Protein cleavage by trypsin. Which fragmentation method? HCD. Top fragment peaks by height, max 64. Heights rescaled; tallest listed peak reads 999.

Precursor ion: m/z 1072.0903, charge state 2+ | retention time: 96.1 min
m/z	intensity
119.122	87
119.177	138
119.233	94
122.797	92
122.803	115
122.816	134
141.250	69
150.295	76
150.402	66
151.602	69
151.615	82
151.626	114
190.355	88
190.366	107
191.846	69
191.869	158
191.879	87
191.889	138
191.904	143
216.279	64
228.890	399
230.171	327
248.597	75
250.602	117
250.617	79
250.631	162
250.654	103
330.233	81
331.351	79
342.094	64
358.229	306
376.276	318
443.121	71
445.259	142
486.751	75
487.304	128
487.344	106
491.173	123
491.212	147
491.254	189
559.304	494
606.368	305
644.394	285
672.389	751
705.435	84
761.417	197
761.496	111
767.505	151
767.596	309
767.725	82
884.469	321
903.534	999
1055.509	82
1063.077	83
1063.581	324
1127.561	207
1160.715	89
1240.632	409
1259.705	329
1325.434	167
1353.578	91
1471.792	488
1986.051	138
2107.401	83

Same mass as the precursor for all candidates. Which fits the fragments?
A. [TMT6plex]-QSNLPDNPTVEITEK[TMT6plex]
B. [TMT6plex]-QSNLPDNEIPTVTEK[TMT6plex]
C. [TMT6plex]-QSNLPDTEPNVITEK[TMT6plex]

B = [TMT6plex]-QSNLPDNEIPTVTEK[TMT6plex]. Matched b and y ions stand at 9 for A, 13 for B and 9 for C.

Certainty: high
Fragment annotation: 230.171 whole tag | 330.233 a1 | 358.229 b1 | 376.276 y1 | 445.259 b2 | 487.304 y2-H2O | 559.304 b3 | 606.368 y3 | 644.394 a4 | 672.389 b4 | 705.435 y4 | 884.469 b6 | 903.534 y6 | 1063.077 p-H2O^2 | 1063.581 p-NH3^2 | 1127.561 b8 | 1240.632 b9 | 1259.705 y9 | 1471.792 y11